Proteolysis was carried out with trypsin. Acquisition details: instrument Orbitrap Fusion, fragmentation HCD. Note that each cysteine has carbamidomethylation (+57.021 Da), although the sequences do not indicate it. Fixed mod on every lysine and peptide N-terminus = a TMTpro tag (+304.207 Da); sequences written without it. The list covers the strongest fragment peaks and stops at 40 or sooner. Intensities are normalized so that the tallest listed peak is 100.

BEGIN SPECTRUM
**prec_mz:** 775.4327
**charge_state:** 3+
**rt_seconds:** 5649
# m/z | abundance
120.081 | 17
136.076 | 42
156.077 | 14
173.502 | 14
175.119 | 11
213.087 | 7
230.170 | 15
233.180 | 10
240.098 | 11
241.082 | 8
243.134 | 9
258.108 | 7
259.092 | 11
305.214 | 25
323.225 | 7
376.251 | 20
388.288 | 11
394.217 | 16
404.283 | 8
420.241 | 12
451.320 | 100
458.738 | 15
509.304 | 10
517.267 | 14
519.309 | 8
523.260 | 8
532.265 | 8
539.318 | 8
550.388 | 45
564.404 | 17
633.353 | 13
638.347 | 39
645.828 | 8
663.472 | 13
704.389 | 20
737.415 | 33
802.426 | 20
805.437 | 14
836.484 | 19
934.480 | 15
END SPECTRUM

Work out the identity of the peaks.
m/z 451.32: y(1)
m/z 550.39: y(2)
m/z 663.47: y(3)
m/z 420.24: b(1)
m/z 519.31: b(2)
m/z 633.35: b(3)
m/z 704.39: b(4)
m/z 805.44: b(5)
m/z 934.48: b(6)
m/z 305.21: whole tag

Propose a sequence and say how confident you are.
DVNATEEQVLEEIVK
Match confidence: almost certain

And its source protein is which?
Acyl-CoA synthetase short-chain family member 3, mitochondrial (Acss3, A0A0G2K047), residues 603 to 617.

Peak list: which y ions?
y1, y2 and y3.

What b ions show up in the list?
b1, b2, b3, b4, b5 and b6.